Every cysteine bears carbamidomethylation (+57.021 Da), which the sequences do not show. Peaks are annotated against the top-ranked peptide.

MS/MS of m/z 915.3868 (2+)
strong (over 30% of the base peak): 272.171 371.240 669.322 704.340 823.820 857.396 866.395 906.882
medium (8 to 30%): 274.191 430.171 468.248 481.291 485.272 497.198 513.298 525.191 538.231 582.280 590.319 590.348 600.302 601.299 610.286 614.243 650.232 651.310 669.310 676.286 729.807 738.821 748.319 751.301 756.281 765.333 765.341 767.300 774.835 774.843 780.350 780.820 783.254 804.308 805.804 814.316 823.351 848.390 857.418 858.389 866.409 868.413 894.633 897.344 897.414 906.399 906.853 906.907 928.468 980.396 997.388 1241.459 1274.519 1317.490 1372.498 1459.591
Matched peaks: 272.17 (y2 +PR), 371.24 (y3 +V), 704.34 (y6 +DMS), 600.30 (b6), 767.30 (b7 +S[Phospho]), 997.39 (b9 +ET), 1241.46 (b11 +ED), 1372.50 (b12 +M), 738.82 (y13-H3PO4++), 814.32 (y14-H2O++), 669.32 (b7-H3PO4), 1274.52 (b12-H3PO4), 866.40 (prec-H3PO4++)
Rank 1: LAAQESS[Phospho]ETEDMSVPR 0.35 or LAAQESSET[Phospho]EDMSVPR 0.30 or LAAQES[Phospho]SETEDMSVPR 0.25
Organism: Homo sapiens

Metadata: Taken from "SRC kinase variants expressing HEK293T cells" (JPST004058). Species: Homo sapiens. The sample: strain: HEK293T; material: cell lysate; extract: TiO2 phosphopeptide enrichment; genotype: GFP only (control). Proteins were digested with trypsin.